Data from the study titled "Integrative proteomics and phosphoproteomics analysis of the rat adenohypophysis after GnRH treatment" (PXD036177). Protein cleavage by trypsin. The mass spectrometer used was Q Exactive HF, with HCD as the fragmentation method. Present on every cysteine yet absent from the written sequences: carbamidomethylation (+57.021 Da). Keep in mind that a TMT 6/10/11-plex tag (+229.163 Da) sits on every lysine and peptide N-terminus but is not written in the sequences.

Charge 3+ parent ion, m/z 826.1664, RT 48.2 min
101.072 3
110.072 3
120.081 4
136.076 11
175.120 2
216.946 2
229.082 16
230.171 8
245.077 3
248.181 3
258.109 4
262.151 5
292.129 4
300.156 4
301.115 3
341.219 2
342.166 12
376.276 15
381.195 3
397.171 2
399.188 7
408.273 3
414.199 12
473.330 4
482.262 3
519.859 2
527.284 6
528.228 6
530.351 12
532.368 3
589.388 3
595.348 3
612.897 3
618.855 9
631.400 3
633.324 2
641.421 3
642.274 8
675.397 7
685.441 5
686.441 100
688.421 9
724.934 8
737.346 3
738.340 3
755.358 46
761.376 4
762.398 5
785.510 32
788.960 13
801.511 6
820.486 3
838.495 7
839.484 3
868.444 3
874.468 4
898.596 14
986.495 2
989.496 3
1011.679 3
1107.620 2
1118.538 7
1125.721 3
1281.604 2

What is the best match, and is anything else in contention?
#1 KYNSLGDLVQVLGTPGK: 0.98

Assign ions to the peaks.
{"376.28": "y1", "530.35": "y3", "631.40": "y4", "688.42": "y5", "801.51": "y6", "618.86": "b7^2", "675.40": "b8^2", "724.93": "b9^2", "788.96": "b10^2", "838.50": "b11^2", "820.49": "prec-NH3^3", "341.22": "internal-LVQ", "101.07": "immonium Q", "136.08": "immonium Y", "230.17": "tag ion"}